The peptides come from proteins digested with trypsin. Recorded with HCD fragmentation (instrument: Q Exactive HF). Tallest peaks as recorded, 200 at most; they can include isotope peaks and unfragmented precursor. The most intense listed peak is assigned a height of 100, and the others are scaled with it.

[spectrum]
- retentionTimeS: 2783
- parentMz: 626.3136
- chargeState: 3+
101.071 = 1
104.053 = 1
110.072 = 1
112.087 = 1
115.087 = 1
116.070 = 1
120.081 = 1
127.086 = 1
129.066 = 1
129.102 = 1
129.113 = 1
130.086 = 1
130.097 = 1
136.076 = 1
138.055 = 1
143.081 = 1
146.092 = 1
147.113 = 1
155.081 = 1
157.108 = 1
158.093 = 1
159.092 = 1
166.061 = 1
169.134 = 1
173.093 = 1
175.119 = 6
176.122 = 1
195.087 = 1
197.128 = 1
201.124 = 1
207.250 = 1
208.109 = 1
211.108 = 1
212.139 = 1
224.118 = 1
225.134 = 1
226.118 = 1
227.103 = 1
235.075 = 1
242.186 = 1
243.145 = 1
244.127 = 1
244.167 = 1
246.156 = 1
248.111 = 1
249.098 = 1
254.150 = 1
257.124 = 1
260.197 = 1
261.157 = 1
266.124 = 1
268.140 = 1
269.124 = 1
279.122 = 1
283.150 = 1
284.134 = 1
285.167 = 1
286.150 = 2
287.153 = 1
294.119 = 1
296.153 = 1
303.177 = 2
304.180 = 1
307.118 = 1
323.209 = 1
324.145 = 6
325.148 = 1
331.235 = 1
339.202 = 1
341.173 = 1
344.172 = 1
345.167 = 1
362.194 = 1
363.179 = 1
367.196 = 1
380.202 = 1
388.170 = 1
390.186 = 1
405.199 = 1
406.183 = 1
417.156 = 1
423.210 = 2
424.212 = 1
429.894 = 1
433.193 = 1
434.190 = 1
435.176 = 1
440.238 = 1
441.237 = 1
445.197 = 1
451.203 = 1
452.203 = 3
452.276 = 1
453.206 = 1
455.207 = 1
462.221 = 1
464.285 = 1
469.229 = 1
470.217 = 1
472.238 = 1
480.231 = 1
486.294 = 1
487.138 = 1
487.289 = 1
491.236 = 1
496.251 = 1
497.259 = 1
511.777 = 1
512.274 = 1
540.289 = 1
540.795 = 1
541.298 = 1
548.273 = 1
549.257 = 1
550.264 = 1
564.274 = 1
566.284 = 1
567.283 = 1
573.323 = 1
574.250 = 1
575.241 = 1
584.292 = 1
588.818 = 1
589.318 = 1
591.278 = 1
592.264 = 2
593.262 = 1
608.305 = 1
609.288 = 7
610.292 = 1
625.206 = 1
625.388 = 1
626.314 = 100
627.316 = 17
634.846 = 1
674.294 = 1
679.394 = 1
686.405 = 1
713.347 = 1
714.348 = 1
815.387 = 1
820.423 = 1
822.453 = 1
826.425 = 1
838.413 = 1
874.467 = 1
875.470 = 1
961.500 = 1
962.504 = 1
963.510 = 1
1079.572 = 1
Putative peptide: no peptide assigned
Neutral mass: 1875.919 Da